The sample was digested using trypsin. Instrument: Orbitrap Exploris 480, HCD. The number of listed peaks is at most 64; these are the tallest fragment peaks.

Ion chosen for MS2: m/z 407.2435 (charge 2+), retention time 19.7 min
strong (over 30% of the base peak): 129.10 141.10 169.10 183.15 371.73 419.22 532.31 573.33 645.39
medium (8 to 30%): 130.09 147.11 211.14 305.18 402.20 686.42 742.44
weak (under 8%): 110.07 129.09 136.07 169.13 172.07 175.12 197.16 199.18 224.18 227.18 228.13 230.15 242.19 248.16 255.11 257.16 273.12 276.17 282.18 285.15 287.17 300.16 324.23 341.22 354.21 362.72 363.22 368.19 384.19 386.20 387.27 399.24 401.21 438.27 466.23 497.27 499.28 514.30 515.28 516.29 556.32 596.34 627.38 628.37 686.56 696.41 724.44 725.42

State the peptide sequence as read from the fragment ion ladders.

The precursor at m/z 407.2435 with charge 2+ has a neutral mass of 812.472 Da.

y series, C-terminal residue first, counted from water plus a proton (19.018):
y1 147.11: +128.09 = K
y2 248.16: +101.05 = T
y3 305.18: +57.02 = G
y4 419.22: +114.04 = N
y5 532.31: +113.09 = L/I
y6 645.39: +113.08 = L/I
y7 742.44: +97.05 = P
From the last y ion to the whole peptide (MH+): 71.04 = A

b ions, from the N-terminus, starting at a proton (1.007):
b2 169.10: +168.09 = maybe A + P; order not shown
b3 282.18: +113.08 = L/I

The peptide in the match is APLINGTK, at 812.476 Da by calculation. The mass differences alone cannot distinguish L from I.

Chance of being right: 0.99
Fragment assignments: y6 645.39 | y7++ 371.73 | y5 532.31 | int PL-CO 183.15 | a2 141.10 | y1-H2O 129.10 | y4 419.22 | b2 169.10 | int PL 211.14 | y7 742.44 | y3 305.18 | y1 147.11 | y4-NH3 402.20 | y1-NH3 130.09 | int LI-CO 199.18 | y6-H2O 627.38 | y6-NH3 628.37 | y2 248.16 | b3 282.18 | y5-NH3 515.28 | y5-H2O 514.30 | int NGT 273.12 | int INGT 386.20 | y7-NH3++ 363.22 | int PLI 324.23 | int NGT-H2O 255.11 | y2-H2O 230.15 | y7-H2O++ 362.72 | y3-H2O 287.17 | int NG 172.07 | int LI 227.18 | y4-H2O 401.21 | int IN 228.13 | y7-H2O 724.44 | int ING 285.15 | int PLIN 438.27 | int PLINGT 596.34 | y7-NH3 725.42